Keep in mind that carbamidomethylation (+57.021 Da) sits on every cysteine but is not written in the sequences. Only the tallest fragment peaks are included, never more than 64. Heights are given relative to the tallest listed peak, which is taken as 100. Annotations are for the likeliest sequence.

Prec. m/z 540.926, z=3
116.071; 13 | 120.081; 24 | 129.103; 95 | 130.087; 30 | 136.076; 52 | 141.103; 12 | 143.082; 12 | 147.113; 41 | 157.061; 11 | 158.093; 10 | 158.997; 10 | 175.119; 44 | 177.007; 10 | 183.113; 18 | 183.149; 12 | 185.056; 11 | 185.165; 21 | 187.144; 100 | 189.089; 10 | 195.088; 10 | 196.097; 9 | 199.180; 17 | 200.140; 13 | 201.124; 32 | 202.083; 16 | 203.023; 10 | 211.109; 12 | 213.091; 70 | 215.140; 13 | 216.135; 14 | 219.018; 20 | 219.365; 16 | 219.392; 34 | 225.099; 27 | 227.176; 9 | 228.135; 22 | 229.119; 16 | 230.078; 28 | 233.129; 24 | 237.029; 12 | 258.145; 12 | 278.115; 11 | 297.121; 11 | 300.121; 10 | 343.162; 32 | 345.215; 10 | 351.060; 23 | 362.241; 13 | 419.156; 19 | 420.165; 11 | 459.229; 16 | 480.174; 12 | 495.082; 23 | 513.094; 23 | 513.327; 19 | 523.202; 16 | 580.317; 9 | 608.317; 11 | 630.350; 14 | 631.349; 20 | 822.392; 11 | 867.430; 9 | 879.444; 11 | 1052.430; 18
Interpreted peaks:
129.103	y(1)-H2O
130.087	y(1)-NH3
147.113	y(1)
200.140	a(2)
211.109	b(2)-NH3
228.135	b(2)
343.162	b(3)
345.215	y(3)-NH3
362.241	y(3)
822.392	y(7)
1052.430	y(9)
Best candidate: INDLIDDSEEDSKK
Match confidence: fairly confident
Calculated mass: 1619.7526 Da
Matched intensity: 22%
Bond coverage: 6 of 13
Source protein: Elongator complex protein 2 (ELP2, P42935)
Taxon: Saccharomyces cerevisiae
Observed mass: 1619.756 Da
Stretches of unproven order: I1-N2, S8-D11, S12-K13

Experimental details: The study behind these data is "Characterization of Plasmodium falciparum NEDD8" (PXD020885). organism=Saccharomyces cerevisiae. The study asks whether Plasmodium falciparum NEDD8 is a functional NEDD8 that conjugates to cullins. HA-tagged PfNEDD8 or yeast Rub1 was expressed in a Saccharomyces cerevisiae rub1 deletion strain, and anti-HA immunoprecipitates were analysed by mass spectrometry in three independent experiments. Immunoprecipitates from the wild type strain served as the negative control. Conditions of this sample: strain: BY4741; material: anti-HA immunoprecipitate of cell lysate; genotype: rub1 deletion expressing HA-tagged P. falciparum NEDD8; treatment: anti-HA immunoprecipitation; medium: YPD; extract: in-gel tryptic digest. Protein digestion was performed with trypsin. Acquisition: HCD on Q Exactive HF.